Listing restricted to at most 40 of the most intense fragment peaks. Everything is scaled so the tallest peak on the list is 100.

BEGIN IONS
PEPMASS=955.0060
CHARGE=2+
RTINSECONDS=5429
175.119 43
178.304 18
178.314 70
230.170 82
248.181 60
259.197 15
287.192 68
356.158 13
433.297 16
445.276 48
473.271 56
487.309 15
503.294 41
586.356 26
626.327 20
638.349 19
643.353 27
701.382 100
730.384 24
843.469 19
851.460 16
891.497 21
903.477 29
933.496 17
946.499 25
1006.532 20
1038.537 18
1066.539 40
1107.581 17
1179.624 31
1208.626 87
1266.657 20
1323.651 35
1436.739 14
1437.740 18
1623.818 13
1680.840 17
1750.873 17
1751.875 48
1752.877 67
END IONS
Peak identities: 175.119: y1 +R | 643.353: y6 | 730.384: y7 +S | 843.469: y8 +L | 1006.532: y9 +Y | 1107.581: y10 +T | 1208.626: y11 +T | 1323.651: y12 +D | 1436.739: y13 +L | 287.192: b1 +(tmt)-G | 473.271: b2 +W | 586.356: b3 +L | 701.382: b4 +D | 903.477: b6 +TT | 1066.539: b7 +Y | 1179.624: b8 +L | 1266.657: b9 +S | 626.327: y6-NH3 | 259.197: a1 | 445.276: a2 | 946.499: parent-NH3^2 | 356.158: int. PSGN | 230.170: cleaved tag | 1437.740: y13 M+1
Peptide call: (tmt)-GWLDTTYLSPSGNLR
How sure: 99%
Other contenders: nothing close
PTMs: a TMT 6/10/11-plex tag on the N-terminus | Formula: C83[13C]4H134N21[15N]O26 | Calculated monoisotopic mass: 1907.9944 Da | Mass error: +1.6 ppm | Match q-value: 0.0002 | Precursor neutral mass: 1907.997 Da

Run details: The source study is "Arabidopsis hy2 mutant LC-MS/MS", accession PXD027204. Origin (species): Arabidopsis thaliana. Recorded for this sample: strain: Col-4; material: seedlings; genotype: wild type; medium: half-strength Murashige and Skoog, 1% sucrose, agar; fraction: 5. Digestion protease: trypsin. Instrument = Orbitrap Fusion Lumos; fragmentation = HCD.